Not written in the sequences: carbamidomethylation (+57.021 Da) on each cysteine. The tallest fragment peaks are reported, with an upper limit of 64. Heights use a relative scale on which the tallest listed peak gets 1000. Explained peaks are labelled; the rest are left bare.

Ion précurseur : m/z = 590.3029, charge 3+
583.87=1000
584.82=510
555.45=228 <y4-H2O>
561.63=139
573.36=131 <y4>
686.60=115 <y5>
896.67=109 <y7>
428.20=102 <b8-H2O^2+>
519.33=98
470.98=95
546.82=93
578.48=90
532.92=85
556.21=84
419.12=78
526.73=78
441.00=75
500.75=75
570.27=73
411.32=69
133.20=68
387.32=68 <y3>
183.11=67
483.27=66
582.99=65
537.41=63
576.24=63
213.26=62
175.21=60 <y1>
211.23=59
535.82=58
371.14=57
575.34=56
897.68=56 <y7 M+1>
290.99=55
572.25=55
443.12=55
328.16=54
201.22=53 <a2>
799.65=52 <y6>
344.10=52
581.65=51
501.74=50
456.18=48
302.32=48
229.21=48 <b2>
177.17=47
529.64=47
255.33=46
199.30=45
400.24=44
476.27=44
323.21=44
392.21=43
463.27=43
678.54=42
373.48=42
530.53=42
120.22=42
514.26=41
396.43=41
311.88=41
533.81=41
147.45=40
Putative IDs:
* EVDADPDMPLLWVIR (0.99)
Error: +0.2 ppm; Intensity explained: 18%; Bond coverage: 7 of 14; Residues the ladder does not order: E1-V2, D3-M8, V13-I14

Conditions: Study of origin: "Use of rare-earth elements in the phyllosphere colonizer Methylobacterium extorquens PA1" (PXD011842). Material from Methylorubrum extorquens PA1 was analysed. The sample: strain: PA1; material: bacterial cells; setting: in planta (Arabidopsis thaliana phyllosphere). Digestion: trypsin. Setup: Orbitrap Fusion, HCD. MS2 resolution: low (0.5 m/z tolerance).